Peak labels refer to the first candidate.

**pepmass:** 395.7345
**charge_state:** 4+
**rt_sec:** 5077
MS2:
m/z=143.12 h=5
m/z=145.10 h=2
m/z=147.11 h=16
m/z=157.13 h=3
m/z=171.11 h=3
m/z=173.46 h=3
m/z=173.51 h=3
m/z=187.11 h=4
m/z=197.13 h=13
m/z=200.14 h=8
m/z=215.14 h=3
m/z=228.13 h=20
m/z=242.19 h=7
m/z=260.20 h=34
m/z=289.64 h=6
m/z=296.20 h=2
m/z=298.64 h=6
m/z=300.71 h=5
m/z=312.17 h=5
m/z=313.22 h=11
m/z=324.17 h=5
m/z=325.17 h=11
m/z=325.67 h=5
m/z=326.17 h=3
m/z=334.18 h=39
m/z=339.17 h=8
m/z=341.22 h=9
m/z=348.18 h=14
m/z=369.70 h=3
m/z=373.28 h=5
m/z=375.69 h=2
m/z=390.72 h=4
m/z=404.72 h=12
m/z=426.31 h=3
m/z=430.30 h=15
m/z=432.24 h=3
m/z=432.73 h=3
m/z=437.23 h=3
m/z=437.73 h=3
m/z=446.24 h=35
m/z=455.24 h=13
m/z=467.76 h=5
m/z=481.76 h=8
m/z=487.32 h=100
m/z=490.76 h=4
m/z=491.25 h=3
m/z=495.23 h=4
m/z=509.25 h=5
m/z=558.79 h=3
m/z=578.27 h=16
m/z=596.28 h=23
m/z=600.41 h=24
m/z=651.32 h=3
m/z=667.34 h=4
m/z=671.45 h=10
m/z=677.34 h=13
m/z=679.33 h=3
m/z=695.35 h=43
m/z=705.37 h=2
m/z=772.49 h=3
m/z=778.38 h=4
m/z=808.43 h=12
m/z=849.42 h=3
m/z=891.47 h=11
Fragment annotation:
147.11 → y1
260.20 → y2
373.28 → y3
430.30 → y4
487.32 → y5
600.41 → y6
300.71 → y6^2+
671.45 → y7
772.49 → y8
324.17 → b2
495.23 → b4
596.28 → b5
298.64 → b5^2+
695.35 → b6
348.18 → b6^2+
808.43 → b7
404.72 → b7^2+
455.24 → b8^2+
490.76 → b9^2+
242.19 → y2-H2O
578.27 → b5-H2O
289.64 → b5-H2O^2+
677.34 → b6-H2O
339.17 → b6-H2O^2+
891.47 → b8-H2O
446.24 → b8-H2O^2+
481.76 → b9-H2O^2+
143.12 → int(LG-CO)
171.11 → int(LG)
197.13 → int(LT-H2O)
215.14 → int(LT)
228.13 → int(LGG)
341.22 → int(LGGI)
Peptide call: K(cm)HGNTVLTALGGILK
Confidence: leaning, 75%
Precursor neutral mass: 1578.909 Da

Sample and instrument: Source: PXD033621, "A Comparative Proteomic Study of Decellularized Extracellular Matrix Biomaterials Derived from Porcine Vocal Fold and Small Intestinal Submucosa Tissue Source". The sample was obtained from Sus scrofa. Sample details: material: vocal fold; treatment: native (not decellularized). The proteins had been digested by trypsin. The instrument used was Orbitrap Fusion.